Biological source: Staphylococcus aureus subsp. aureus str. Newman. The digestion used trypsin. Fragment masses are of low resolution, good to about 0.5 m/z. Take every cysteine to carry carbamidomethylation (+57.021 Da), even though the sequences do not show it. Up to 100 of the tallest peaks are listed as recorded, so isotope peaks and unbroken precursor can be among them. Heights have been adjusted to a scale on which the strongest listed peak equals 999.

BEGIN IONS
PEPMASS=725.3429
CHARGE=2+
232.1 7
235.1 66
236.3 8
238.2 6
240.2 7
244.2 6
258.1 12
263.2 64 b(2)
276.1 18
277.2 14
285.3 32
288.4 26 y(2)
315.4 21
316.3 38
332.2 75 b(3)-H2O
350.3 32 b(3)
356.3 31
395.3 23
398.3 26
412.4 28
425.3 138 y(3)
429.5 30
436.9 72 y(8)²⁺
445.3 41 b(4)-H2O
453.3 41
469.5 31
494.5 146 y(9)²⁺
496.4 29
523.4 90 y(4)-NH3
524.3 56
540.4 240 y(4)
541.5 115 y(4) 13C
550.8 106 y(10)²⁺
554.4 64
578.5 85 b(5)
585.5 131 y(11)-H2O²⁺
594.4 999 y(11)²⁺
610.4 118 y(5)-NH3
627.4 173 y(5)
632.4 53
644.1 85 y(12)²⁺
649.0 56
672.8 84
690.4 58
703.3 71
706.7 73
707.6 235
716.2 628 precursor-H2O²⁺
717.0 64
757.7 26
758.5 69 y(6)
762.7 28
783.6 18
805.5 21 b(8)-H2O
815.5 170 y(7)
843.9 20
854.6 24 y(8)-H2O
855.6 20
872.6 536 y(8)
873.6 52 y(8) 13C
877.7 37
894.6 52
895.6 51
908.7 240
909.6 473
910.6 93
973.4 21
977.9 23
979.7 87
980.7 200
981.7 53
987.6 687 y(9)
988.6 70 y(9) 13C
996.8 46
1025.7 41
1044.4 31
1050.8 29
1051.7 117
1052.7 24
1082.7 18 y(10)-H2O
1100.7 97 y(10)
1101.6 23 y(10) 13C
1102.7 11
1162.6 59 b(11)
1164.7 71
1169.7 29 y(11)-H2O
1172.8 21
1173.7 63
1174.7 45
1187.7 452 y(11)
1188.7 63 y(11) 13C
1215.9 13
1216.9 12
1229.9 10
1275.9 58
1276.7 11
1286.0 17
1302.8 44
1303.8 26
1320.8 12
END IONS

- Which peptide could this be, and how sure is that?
  YVSIDGGMSDHIR - 99%

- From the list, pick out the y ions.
  y2, y3, y4, y5, y6, y7, y8, y9, y10, y11 and y12.

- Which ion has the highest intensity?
  At m/z 594.4: y(11)²⁺, corresponding to the last 11 residues (SIDGGMSDHIR), charge 2+.

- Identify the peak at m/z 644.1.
  The ion y(12)²⁺ accounts for m/z 644.1: the last 12 residues (VSIDGGMSDHIR), charge 2+.